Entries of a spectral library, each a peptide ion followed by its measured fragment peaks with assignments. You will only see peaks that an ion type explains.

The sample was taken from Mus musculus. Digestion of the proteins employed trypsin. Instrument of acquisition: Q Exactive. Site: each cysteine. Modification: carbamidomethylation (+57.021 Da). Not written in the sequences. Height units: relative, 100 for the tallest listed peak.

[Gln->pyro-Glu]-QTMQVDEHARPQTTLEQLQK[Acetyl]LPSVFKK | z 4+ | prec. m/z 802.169
[
1976.907:100.0 [b17]
705.428:92.5 [y6]
2218.057:52.9 [b19]
126.091:45.5 [K(ac)-NH3 immonium]
1848.842:45.4 [b16]
2089.991:37.1 [b18]
988.619:29.3 [y8]
818.511:24.2 [y7]
2388.163:22.6 [b20]
1958.894:15.8 [b17-H2O]
129.102:15.2 [y1-H2O]
1719.807:12.8 [b15]
1116.674:12.3 [y9]
1179.521:8.8 [b10]
101.071:7.8 [Q immonium]
1099.650:7.6 [y9-NH3]
344.127:7.4 [b3]
472.186:6.6 [b4]
260.105:6.6 [internal MQ]
422.276:6.5 [y3]
130.087:6.2 [y1-NH3]
276.170:6.0 [internal FK]
559.324:5.7 [internal PSVFK]
803.869:4.8 [b14²⁺]
120.081:4.8 [F immonium]
361.152:4.6 [internal TMQ]
104.053:4.5 [M immonium]
1701.792:4.3 [b15-H2O]
1588.711:4.1 [b14-H2O]
284.160:3.9 [internal PSV]
147.113:3.8 [y1]
521.346:3.7 [y4]
102.055:3.4 [E immonium]
1101.021:2.8 [b19-NH3²⁺]
608.376:2.7 [y5]
431.229:2.4 [internal PSVF]
258.108:2.2 [internal EQ]
275.207:2.2 [y2]
242.149:2.2 [internal QL]
412.254:2.1 [internal LQK[Acetyl]]
143.118:2.1 [K(ac) immonium]
409.760:2.0 [y7²⁺]
299.171:1.9 [internal QK[Acetyl]]
110.072:1.8 [H immonium]
326.115:1.8 [b3-H2O]
571.253:1.6 [b5]
240.097:1.6 [internal EQ-H2O]
687.420:1.4 [y6-H2O]
686.276:1.3 [b6]
]
Estimated probability: 99%